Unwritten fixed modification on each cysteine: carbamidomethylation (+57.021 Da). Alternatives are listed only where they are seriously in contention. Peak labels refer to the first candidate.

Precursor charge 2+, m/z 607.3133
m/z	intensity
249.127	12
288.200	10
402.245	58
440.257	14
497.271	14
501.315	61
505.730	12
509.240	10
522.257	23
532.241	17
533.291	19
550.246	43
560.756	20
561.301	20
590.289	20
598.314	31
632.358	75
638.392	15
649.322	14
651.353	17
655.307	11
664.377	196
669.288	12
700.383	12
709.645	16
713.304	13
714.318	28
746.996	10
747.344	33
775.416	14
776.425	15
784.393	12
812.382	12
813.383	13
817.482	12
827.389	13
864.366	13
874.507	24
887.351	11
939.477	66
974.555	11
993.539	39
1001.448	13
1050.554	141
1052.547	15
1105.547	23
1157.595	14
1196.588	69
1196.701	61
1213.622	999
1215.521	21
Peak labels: y2 +LR at 288.200, y3 +N at 402.245, y4 +V at 501.315, y5 +Y at 664.377, y7 +DK[+86.0368] at 993.539, y7++ at 497.271, y8 +G at 1050.554, b4 at 550.246, b5 +Y at 713.304, b6 +V at 812.382, b4-H2O at 532.241, a4 at 522.257, precursor-H2O++ at 598.314, precursor at 1213.622
First choice: YGDK[+86.0368]YVNLR [probable]
PTMs: hydroxyisobutyrylation on K4
Precursor error: -1.5 ppm
Matched intensity: 68%
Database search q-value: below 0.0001
Protein's organism: Mus musculus

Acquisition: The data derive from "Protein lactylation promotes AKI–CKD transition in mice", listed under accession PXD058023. Species: Mus musculus. Sample conditions: material: kidney. Digestion enzyme: trypsin. Acquisition instrument: timsTOF Pro. The software merged each recognised isotope cluster into one peak at charge 1.